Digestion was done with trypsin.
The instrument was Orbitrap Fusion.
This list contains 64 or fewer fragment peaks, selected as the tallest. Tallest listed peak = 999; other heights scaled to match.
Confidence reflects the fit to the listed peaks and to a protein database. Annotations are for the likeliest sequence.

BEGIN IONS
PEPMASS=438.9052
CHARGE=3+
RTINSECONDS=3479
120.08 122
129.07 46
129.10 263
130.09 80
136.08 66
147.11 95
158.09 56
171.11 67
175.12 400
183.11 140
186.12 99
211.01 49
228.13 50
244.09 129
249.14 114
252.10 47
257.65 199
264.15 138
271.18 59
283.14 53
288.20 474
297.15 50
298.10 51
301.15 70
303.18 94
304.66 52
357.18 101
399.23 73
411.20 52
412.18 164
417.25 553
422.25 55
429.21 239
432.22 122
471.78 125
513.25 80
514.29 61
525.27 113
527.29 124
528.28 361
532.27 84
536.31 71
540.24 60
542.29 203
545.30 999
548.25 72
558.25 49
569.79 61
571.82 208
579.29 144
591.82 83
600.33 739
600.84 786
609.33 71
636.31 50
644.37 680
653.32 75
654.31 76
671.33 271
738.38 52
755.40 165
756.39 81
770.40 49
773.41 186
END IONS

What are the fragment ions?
{"y(1)": 175.12, "y(2)": 288.20, "y(3)": 417.25, "y(4)": 545.30, "y(5)": 644.37, "y(6)": 773.41, "b(2)": 186.12, "b(3)": 301.15, "b(4)": 429.21, "b(5)": 542.29, "b(6)": 671.33, "b(7)": 770.40, "y(1)-NH3": 158.09, "y(2)-NH3": 271.18, "y(3)-H2O": 399.23, "y(4)-H2O": 527.29, "y(4)-NH3": 528.28, "y(4)-H2O 2+": 264.15, "y(6)-H2O": 755.40, "y(6)-NH3": 756.39, "b(3)-H2O": 283.14, "b(4)-H2O": 411.20, "b(4)-NH3": 412.18, "b(5)-NH3": 525.27, "b(6)-H2O": 653.32, "b(6)-NH3": 654.31, "a(5)": 514.29, "internal VQ": 228.13, "internal DQ": 244.09, "internal DQI": 357.18}

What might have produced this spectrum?
GKDQIEVQELR (confidence 0.99)

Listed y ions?
y1, y2, y3, y4, y5 and y6.

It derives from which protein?
Elongation factor G (WMQ36_20370, A0ABV1DAC9, Enterocloster hominis), residues 359 to 369.

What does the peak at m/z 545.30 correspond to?
That's y(4) at m/z 545.30, in other words the last 4 residues (QELR), charge 1+.

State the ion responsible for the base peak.
That's y(4) at m/z 545.30, in other words the last 4 residues (QELR), charge 1+.